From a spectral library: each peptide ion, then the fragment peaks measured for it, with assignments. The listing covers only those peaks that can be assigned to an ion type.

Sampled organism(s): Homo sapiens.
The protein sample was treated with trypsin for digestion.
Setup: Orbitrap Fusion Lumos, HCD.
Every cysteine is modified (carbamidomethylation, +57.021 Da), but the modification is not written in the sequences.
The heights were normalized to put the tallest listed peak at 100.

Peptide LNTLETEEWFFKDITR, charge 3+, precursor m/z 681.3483
159.092 11 W immonium
175.119 19 y1
187.144 24 internal TL-CO
197.129 8 internal TL-H2O
200.140 9 a2
211.108 24 b2-NH3
215.140 18 internal TL
216.098 12 internal NT
228.135 58 b2
243.135 8 internal LE
276.168 9 y2
311.173 31 b3-H2O
329.183 33 b3
360.142 10 internal ETE
389.253 23 y3
504.280 26 y4
556.800 20 y8++
621.322 17 y9++
632.375 25 y5
675.679 8 prec-NH3+++
685.843 16 y10++
686.342 17 y10++ isotope
736.367 69 y11++
779.443 53 y6
791.883 37 y12-H2O++
800.887 100 y12++
857.429 59 y13++
898.943 14 y14-H2O++
907.953 74 y14++
926.510 60 y7
955.970 15 y15-H2O++
956.468 23 y15-NH3++
964.974 24 y15++
1112.589 49 y8
1241.630 33 y9
1370.672 16 y10
1471.716 20 y11
1600.758 17 y12
Assignment confidence: 99%

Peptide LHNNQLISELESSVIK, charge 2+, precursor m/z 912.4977
147.113 17 y1
223.155 18 a2
251.150 100 b2
260.197 25 y2
365.193 22 b3
479.236 11 b4
533.329 20 y5
590.274 14 b5-NH3
607.295 28 b5
662.370 12 y6
703.350 11 b6-NH3
720.379 35 b6
775.453 12 y7
833.461 35 b7
847.439 10 y15-NH3++
855.953 39 y15++
903.984 21 prec-NH3++
904.485 28 y8
991.529 62 y9
1049.521 23 b9
1104.612 50 y10
1162.617 13 b10
1217.695 36 y11
1291.655 11 b11
1459.797 22 y13
1556.809 16 y14-NH3
1573.833 76 y14
Assignment confidence: 99%

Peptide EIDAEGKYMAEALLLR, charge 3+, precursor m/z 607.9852
175.119 60 y1
215.139 100 a2
225.123 21 b2-H2O
243.135 31 b2
288.203 20 y2
340.149 30 b3-H2O
401.288 37 y3
514.373 35 y4
585.410 59 y5
688.376 20 y12-H2O++
714.451 61 y6
785.489 65 y7
790.406 77 y14++
916.533 46 y8
1079.591 56 y9
Assignment confidence: 99%